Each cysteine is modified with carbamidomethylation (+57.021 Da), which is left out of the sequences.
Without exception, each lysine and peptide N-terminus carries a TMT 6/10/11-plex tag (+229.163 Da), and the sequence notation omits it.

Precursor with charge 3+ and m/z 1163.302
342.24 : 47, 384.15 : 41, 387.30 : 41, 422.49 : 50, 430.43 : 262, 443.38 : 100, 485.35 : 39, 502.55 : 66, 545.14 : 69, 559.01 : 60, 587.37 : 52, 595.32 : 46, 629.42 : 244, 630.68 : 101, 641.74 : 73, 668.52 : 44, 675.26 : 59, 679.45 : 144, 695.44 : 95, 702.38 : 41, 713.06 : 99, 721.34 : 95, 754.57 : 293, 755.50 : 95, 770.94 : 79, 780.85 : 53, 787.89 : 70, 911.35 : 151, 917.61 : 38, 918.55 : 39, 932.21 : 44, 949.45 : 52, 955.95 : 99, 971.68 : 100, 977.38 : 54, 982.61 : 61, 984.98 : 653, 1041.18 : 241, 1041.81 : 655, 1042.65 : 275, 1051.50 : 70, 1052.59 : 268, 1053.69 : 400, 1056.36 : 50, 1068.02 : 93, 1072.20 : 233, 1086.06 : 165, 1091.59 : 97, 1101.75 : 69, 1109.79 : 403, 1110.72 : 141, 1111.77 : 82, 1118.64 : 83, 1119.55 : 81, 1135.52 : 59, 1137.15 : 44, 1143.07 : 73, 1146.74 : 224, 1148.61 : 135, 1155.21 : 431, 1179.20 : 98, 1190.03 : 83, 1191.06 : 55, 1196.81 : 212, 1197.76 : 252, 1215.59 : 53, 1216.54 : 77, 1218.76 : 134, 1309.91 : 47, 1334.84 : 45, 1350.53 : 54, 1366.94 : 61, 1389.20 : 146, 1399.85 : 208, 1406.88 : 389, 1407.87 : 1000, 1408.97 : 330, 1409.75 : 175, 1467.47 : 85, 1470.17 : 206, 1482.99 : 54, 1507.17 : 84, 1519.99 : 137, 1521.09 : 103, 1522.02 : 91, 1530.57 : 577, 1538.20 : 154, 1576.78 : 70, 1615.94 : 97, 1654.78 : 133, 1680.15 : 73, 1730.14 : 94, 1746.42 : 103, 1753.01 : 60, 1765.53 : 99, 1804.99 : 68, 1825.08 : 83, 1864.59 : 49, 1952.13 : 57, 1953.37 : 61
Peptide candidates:
1. VRGPDAAPFLLGLSTNELPLSGPPTGAAQPSAR with an M+1 precursor, tentative, 45%
2. VRGPDAAPFLLGLSTN[Deamidated]ELPLSGPPTGAAQPSAR, tentative, 45%
The 1 Da shift has two readings: isotope or deamidation.
Protein match: Iron-sulfur cluster assembly factor IBA57, mitochondrial (Iba57, Q8CAK1); Position in protein: 61-93; Protein's organism: Mus musculus; Precursor neutral mass: 3486.884 Da (M+1 peak)
Peak assignments for the leading candidate: 984.98 (b17++), 1109.79 (y12+), 1053.69 (y32+++), 1406.88 (y15+), 754.57 (b5+), 1052.59 (y11+), 430.43 (y4+), 629.42 (y6+), 1041.18 (b18++), 1196.81 (y13+), 911.35 (b16-H2O++), 1110.72 (y12+ isotope), 1519.99 (y16+), 1521.09 (y16+ isotope), 1091.59 (y12-H2O+), 755.50 (b5+ isotope), 1190.03 (b21++), 1366.94 (b11+), 1309.91 (y14+), 485.35 (b2+)

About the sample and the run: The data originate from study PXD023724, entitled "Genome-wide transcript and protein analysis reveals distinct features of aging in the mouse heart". Organism(s): Mus musculus. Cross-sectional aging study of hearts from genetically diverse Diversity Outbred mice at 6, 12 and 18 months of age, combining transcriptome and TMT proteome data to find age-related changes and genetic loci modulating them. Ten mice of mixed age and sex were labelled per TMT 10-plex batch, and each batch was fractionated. The sample: strain: Diversity Outbred; material: heart; mixed in run: 10 mice of ages 6, 12 and 18 months, both sexes. Digest: trypsin. How were the spectra acquired? On Orbitrap Fusion, using CID. MS2 resolution: low (0.5 m/z tolerance).